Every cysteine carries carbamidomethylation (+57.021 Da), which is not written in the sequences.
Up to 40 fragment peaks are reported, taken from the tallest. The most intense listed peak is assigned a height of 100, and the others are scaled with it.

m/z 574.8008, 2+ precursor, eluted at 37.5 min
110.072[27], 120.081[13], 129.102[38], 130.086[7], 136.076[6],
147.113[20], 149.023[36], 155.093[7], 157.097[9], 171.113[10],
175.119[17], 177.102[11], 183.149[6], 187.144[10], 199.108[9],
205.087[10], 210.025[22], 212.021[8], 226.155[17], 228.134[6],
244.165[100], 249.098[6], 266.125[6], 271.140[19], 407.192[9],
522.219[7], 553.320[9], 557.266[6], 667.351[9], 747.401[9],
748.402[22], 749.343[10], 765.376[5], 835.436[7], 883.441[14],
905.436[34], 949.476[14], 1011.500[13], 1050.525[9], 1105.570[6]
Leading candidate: GVNLDKYDPK
Estimated confidence: 0.99
Modified residues: none
Formula: C51H81N13O17
Theoretical neutral mass: 1147.5873 Da
Precursor error: -0.3 ppm
Backbone bonds with an ion: 5 of 9
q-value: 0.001
Observed mass: 1147.587 Da
Specificity: one end was not made by the enzyme
Order not shown by the fragments: G1-V2, D5-D8
Marked peaks: 129.102 a_2; 130.086 y_1-NH3; 136.076 Imm-Y; 147.113 y_1; 157.097 b_2; 226.155 y_2-H2O; 244.165 y_2; 271.140 b_3; 407.192 int(DKY); 522.219 int(DKYD); 765.376 y_6; 905.436 b_8

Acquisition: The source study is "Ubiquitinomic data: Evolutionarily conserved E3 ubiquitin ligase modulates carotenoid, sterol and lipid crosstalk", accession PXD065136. Derived from Phaffia rhodozyma. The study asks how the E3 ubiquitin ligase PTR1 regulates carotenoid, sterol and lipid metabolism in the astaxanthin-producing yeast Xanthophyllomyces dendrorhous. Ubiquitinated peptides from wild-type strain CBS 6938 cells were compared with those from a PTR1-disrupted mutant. Experimental condition: strain: CBS 6938; genotype: wild type; material: cells; time: 12 h culture; extract: K-ε-GG ubiquitin remnant peptide enrichment. Enzymatic digestion was performed using trypsin. Setup: Q Exactive HF-X, HCD.